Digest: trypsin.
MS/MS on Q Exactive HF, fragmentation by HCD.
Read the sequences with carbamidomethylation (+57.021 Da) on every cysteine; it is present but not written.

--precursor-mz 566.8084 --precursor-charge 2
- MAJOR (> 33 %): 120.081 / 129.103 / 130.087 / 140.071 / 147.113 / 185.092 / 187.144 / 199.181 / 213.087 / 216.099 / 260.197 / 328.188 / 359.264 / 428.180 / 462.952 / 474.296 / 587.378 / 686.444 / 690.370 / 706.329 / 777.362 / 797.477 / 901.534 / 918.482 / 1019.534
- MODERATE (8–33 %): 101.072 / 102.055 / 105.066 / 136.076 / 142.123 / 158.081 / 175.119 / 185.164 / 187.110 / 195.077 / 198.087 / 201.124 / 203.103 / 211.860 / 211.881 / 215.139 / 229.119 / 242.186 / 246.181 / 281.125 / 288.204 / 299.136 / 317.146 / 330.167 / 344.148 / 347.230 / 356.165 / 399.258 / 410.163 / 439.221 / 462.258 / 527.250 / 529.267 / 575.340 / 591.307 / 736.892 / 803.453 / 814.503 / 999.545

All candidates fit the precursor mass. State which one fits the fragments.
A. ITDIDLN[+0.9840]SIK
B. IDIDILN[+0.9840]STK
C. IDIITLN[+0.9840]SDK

ITDIDLN[+0.9840]SIK, option A.

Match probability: 0.99
Peak identities: 147.113 y1, 129.103 y1-H2O, 918.482 y8, 260.197 y2, 187.144 a2, 1019.534 y9, 130.087 y1-NH3, 690.370 y6, 803.453 y7, 347.230 y3, 215.139 b2, 575.340 y5, 462.258 y4, 344.148 DID internal, 330.167 b3, 242.186 y2-H2O